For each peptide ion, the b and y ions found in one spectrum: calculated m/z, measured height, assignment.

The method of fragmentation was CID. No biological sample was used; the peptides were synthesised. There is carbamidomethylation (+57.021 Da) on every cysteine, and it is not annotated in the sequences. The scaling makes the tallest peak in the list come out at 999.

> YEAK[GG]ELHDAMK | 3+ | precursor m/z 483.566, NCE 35
293.1132 / 130 = b2; 301.1418 / 10 = y5^2+; 349.1904 / 30 = y3; 357.6838 / 70 = y6^2+
364.1503 / 10 = b3; 422.2051 / 10 = y7^2+; 464.2173 / 120 = y4; 543.2740 / 90 = y8^2+
550.7540 / 30 = b8^2+; 578.7926 / 999 = y9^2+; 586.2725 / 20 = b9^2+; 601.2762 / 30 = y5
606.2882 / 10 = b4; 643.3139 / 170 = y10^2+; 651.7928 / 20 = b10^2+; 735.3308 / 20 = b5
843.4029 / 20 = y7

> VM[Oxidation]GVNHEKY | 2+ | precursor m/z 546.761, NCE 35
182.0812 / 70 = y1; 247.1111 / 100 = b2; 304.1326 / 70 = b3; 310.1761 / 170 = y2
327.6550 / 20 = b6^2+; 392.1763 / 100 = b7^2+; 395.1981 / 30 = y6^2+; 403.2010 / 100 = b4
439.2187 / 200 = y3; 456.2238 / 999 = b8^2+; 497.2266 / 440 = y8^2+; 517.2439 / 90 = b5
576.2776 / 90 = y4; 654.3028 / 170 = b6; 690.3206 / 190 = y5; 783.3454 / 270 = b7
789.3890 / 60 = y6; 846.4105 / 669 = y7; 911.4404 / 20 = b8; 993.4459 / 40 = y8

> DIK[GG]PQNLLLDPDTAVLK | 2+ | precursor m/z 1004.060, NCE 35
471.2562 / 370 = b3; 531.3501 / 80 = y5; 599.3581 / 10 = y11^2+; 646.3770 / 10 = y6
681.3748 / 10 = b11^2+; 696.3675 / 30 = b5; 743.4298 / 549 = y7; 768.9352 / 90 = y14^2+
810.4105 / 30 = b6; 824.9307 / 10 = b14^2+; 858.4567 / 320 = y8; 874.4649 / 20 = b15^2+
890.0042 / 470 = y15^2+; 923.4945 / 100 = b7; 931.0069 / 10 = b16^2+; 946.5462 / 130 = y16^2+
971.5408 / 220 = y9; 1036.5786 / 130 = b8; 1084.6249 / 230 = y10; 1149.6626 / 170 = b9
1197.7089 / 70 = y11; 1264.6896 / 240 = b10; 1311.7518 / 60 = y12; 1439.8104 / 20 = y13
1476.7693 / 30 = b12; 1536.8632 / 999 = y14; 1747.9225 / 20 = b15

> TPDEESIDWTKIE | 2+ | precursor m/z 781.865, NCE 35
261.1445 / 90 = y2; 314.1347 / 40 = b3; 389.2395 / 140 = y3; 396.2003 / 10 = y6^2+
443.1772 / 100 = b4; 452.7424 / 20 = y7^2+; 490.2871 / 190 = y4; 496.2584 / 40 = y8^2+
560.7797 / 30 = y9^2+; 572.2198 / 190 = b5; 625.3010 / 100 = y10^2+; 651.7961 / 140 = b11^2+
659.2519 / 260 = b6; 676.3665 / 370 = y5; 682.8145 / 80 = y11^2+; 708.3381 / 999 = b12^2+
731.3408 / 240 = y12^2+; 772.3359 / 609 = b7; 791.3934 / 240 = y6; 887.3629 / 360 = b8
904.4775 / 110 = y7; 991.5095 / 240 = y8; 1073.4421 / 210 = b9; 1120.5521 / 130 = y9
1174.4899 / 280 = b10; 1249.5947 / 90 = y10; 1302.5848 / 549 = b11; 1364.6216 / 110 = y11
1415.6689 / 60 = b12

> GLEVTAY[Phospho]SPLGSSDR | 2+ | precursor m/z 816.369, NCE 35
300.1554 / 40 = b3; 377.1779 / 30 = y3; 399.2238 / 40 = b4; 464.2100 / 30 = y4
500.2715 / 60 = b5; 521.2314 / 110 = y5; 566.7372 / 20 = y10^2+; 571.3086 / 90 = b6
617.2610 / 40 = y11^2+; 634.3155 / 30 = y6; 666.7952 / 110 = y12^2+; 731.3682 / 230 = y7
787.8585 / 999 = y14^2+; 901.3703 / 70 = b8; 1061.4299 / 300 = y9; 1111.5071 / 90 = b10
1132.4670 / 230 = y10; 1168.5286 / 20 = b11; 1233.5148 / 290 = y11; 1255.5607 / 40 = b12
1332.5831 / 40 = y12; 1342.5927 / 10 = b13; 1457.6196 / 20 = b14

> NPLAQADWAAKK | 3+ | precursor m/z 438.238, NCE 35
212.1030 / 87 = b2; 302.1843 / 304 = y5^2+; 325.1870 / 130 = b3; 346.2449 / 87 = y3
359.6978 / 43 = y6^2+; 395.2163 / 391 = y7^2+; 396.2242 / 43 = b4; 417.2820 / 260 = y4
459.2456 / 174 = y8^2+; 494.7642 / 999 = y9^2+; 524.2827 / 43 = b5; 551.3062 / 738 = y10^2+
583.8013 / 87 = b11^2+; 599.8326 / 608 = y11^2+; 603.3613 / 87 = y5; 710.3468 / 87 = b7

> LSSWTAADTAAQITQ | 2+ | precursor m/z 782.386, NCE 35
248.1241 / 269 = y2; 361.2082 / 192 = y3; 474.2347 / 115 = b4; 489.2667 / 461 = y4
560.3038 / 845 = y5; 575.2824 / 192 = b5; 631.3409 / 346 = y6; 646.3195 / 999 = b6
717.3566 / 807 = b7; 732.3887 / 538 = y7; 832.3835 / 384 = b8; 847.4156 / 845 = y8
918.4527 / 960 = y9; 933.4312 / 346 = b9; 989.4898 / 384 = y10; 1004.4683 / 538 = b10
1075.5055 / 500 = b11; 1090.5375 / 346 = y11; 1203.5641 / 500 = b12; 1276.6168 / 77 = y12
1316.6481 / 691 = b13; 1363.6488 / 38 = y13; 1417.6958 / 769 = b14

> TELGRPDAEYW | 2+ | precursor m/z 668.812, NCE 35
205.0972 / 190 = y1; 231.0975 / 100 = b2; 327.6821 / 10 = b6^2+; 344.1816 / 40 = b3
368.1605 / 609 = y2; 485.2354 / 40 = b9^2+; 497.2031 / 30 = y3; 553.7669 / 190 = y9^2+
557.3042 / 509 = b5; 566.7671 / 779 = b10^2+; 568.2402 / 40 = y4; 618.2882 / 30 = y10^2+
654.3569 / 30 = b6; 769.3839 / 100 = b7; 780.3199 / 270 = y6; 840.4210 / 160 = b8
936.4210 / 30 = y7; 969.4636 / 999 = b9; 993.4424 / 200 = y8; 1106.5265 / 250 = y9
1132.5270 / 869 = b10

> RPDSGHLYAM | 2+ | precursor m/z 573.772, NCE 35
221.0954 / 20 = y2; 254.1611 / 40 = b2; 317.6545 / 20 = y5^2+; 325.6539 / 180 = b6^2+
346.1653 / 10 = y6^2+; 369.1881 / 70 = b3; 382.1959 / 390 = b7^2+; 384.1588 / 70 = y3
389.6812 / 20 = y7^2+; 456.2201 / 20 = b4; 463.7276 / 659 = b8^2+; 495.7211 / 30 = y9^2+
497.2428 / 50 = y4; 499.2462 / 999 = b9^2+; 513.2416 / 40 = b5; 634.3018 / 20 = y5
650.3005 / 150 = b6; 763.3846 / 250 = b7; 778.3552 / 50 = y7; 893.3822 / 40 = y8
926.4479 / 40 = b8; 997.4850 / 10 = b9

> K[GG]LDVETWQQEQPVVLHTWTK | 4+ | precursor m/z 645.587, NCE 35
350.1872 / 20 = b5^2+; 356.2292 / 70 = b2; 393.2189 / 20 = y6^2+; 400.7111 / 30 = b6^2+
434.2398 / 10 = y3; 442.7531 / 30 = y7^2+; 471.2562 / 180 = b3; 489.2648 / 160 = y12^3+
493.7507 / 400 = b7^2+; 531.9510 / 549 = y13^3+; 535.2875 / 70 = y4; 540.8137 / 340 = y9^2+
557.7800 / 390 = b8^2+; 570.3246 / 140 = b4; 593.9774 / 649 = y14^3+; 604.8430 / 190 = y10^2+
621.8093 / 260 = b9^2+; 627.6600 / 519 = y15^3+; 669.3643 / 619 = y11^2+; 670.6742 / 440 = y16^3+
672.3464 / 40 = y5; 682.3532 / 10 = b16^3+; 686.3306 / 150 = b10^2+; 699.3672 / 290 = b5
703.6970 / 30 = y17^3+; 716.0358 / 50 = b17^3+; 733.3936 / 999 = y12^2+; 742.0393 / 90 = y18^3+
750.3599 / 60 = b11^2+; 778.0622 / 10 = b18^3+; 779.7339 / 170 = y19^3+; 785.4304 / 40 = y6
797.4229 / 719 = y13^2+; 800.4149 / 470 = b6; 811.7448 / 40 = b19^3+; 848.4205 / 20 = b13^2+
884.4988 / 30 = y7; 890.4625 / 190 = y14^2+; 940.9863 / 90 = y15^2+; 986.4942 / 170 = b7
1080.6200 / 40 = y9; 1114.5527 / 50 = b8

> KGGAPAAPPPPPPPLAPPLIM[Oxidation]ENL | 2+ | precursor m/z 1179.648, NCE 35
482.2722 / 20 = b6; 522.2228 / 20 = y4; 553.3093 / 310 = b7; 568.3166 / 10 = b13^2+
635.3069 / 10 = y5; 650.3621 / 40 = b8; 747.4148 / 40 = b9; 748.3909 / 20 = y6
844.4676 / 50 = b10; 845.4437 / 50 = y7; 862.4984 / 10 = b19^2+; 919.0403 / 20 = b20^2+
941.5203 / 60 = b11; 942.4965 / 959 = y8; 992.5580 / 30 = b21^2+; 1013.5336 / 100 = y9
1038.5731 / 40 = b12; 1057.0793 / 10 = b22^2+; 1114.1008 / 70 = b23^2+; 1135.6259 / 20 = b13
1223.6704 / 20 = y11; 1320.7231 / 40 = y12; 1345.7627 / 130 = b15; 1416.7998 / 999 = b16
1417.7760 / 849 = y13; 1513.8525 / 30 = b17; 1514.8287 / 70 = y14; 1611.8815 / 80 = y15
1708.9342 / 40 = y16; 1723.9894 / 30 = b19; 1805.9871 / 250 = y17; 1837.0735 / 40 = b20
1877.0242 / 10 = y18